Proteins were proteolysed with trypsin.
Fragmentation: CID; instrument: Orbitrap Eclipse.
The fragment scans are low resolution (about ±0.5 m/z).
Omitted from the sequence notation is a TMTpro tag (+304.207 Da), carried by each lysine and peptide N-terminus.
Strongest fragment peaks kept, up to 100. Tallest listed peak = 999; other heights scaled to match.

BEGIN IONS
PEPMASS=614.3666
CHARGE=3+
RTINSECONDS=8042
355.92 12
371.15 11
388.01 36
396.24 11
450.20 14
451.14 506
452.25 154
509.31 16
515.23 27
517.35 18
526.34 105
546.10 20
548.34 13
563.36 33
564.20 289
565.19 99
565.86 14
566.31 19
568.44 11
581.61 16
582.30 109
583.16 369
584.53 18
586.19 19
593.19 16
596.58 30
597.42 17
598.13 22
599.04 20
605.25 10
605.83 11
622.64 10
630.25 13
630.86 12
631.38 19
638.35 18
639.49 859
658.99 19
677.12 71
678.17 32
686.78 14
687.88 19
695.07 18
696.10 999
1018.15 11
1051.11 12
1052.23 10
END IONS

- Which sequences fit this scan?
  VSDTTNELLLK (confidence 99%)

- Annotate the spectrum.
  * 451.14 = y1
* 452.25 = y1 isotope
* 526.34 = b7++
* 564.20 = y2
* 565.19 = y2 isotope
* 583.16 = b8++
* 639.49 = b9++
* 677.12 = y3
* 678.17 = y3 isotope
* 696.10 = b10++